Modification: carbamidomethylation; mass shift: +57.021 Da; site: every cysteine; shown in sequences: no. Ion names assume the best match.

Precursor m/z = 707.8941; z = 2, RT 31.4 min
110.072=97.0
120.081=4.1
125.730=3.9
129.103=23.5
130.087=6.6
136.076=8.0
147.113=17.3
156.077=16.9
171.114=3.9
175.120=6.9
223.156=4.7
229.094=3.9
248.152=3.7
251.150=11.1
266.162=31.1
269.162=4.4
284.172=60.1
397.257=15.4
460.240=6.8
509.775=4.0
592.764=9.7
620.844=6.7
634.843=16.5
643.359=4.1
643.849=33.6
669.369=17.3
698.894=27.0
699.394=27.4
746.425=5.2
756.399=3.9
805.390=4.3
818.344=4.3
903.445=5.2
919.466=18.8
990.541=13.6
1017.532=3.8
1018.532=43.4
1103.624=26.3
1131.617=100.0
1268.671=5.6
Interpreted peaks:
1131.62,b10
110.07,imm H
284.17,y2
1018.53,b9
266.16,y2-H2O
699.39,parent-H2O 2+ M+1
698.89,parent-H2O 2+
1103.62,a10
129.10,y1-H2O
919.47,b8
147.11,y1
669.37,b6
634.84,b11 2+
397.26,y3
990.54,a9
251.15,int. LH
136.08,imm Y
460.24,b8 2+
130.09,y1-NH3
1268.67,b11
746.43,y6
223.16,int. LH-CO
509.78,b9 2+
756.40,b7
171.11,b2
Suggested sequence: VALRNDSYVLHK
How sure: 99%
Alternatives: none close
Modified residues: none
Explained intensity: 84%
Bonds covered: 7 of 11
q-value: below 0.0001
Species: Ectocarpus siliculosus
Order not shown by the fragments: V1-A2, L3-D6

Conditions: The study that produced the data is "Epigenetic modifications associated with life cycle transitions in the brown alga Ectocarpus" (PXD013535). The sample derives from Ectocarpus siliculosus. Sample conditions: strain: Ec32; material: histones from isolated nuclei; extract: acid-extracted histones, SDS-PAGE gel band, protease digest. Digest: trypsin. Instrument: Q Exactive HF-X; fragmentation: HCD.